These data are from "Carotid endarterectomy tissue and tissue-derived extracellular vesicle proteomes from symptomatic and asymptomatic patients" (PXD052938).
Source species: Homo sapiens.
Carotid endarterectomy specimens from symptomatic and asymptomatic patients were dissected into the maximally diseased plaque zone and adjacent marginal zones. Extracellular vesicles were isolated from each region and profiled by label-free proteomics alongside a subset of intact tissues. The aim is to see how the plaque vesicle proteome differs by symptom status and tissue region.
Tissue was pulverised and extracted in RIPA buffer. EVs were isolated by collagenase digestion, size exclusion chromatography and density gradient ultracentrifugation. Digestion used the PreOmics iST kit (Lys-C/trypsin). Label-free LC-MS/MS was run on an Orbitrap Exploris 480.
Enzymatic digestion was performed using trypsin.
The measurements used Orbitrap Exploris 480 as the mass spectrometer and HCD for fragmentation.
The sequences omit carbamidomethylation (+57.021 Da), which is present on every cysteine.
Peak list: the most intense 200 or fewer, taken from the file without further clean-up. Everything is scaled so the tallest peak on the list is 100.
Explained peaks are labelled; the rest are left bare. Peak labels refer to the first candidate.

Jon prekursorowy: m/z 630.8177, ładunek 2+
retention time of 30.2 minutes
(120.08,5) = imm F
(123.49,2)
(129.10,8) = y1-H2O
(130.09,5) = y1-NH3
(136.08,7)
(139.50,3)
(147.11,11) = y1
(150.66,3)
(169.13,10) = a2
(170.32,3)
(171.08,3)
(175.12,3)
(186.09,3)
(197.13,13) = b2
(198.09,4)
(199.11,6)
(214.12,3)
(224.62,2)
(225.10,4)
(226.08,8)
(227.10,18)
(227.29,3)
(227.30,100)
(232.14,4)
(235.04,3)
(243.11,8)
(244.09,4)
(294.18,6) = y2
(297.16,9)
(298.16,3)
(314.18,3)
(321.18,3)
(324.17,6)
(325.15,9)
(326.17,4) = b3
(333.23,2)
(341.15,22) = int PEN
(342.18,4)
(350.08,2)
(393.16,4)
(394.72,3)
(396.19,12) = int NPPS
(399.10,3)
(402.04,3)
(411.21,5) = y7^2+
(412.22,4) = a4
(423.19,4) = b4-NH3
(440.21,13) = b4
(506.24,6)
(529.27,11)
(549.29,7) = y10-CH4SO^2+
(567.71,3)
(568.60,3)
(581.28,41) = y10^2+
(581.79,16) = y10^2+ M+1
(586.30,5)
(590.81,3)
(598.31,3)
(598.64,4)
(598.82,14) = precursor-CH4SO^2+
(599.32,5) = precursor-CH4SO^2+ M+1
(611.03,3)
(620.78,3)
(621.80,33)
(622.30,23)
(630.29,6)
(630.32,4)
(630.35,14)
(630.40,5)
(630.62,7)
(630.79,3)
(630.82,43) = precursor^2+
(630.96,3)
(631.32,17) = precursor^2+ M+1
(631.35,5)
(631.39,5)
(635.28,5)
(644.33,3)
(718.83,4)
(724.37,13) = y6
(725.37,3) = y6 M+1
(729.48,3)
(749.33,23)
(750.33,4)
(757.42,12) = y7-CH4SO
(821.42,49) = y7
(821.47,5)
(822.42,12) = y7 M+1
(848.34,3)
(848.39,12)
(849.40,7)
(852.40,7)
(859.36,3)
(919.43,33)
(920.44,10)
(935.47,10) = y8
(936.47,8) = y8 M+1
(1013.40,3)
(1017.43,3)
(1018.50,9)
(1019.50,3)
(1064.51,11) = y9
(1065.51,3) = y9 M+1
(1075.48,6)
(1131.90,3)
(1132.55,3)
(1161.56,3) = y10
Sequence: VPENPPSM(ox)VFK
Probability: 0.99
Modifications: oxidation on M8
Chemical formula: C57H89N13O17S
Monoisotopic mass: 1259.6220 Da
Backbone bonds with an ion: 7 of 10
Measured neutral mass: 1259.621 Da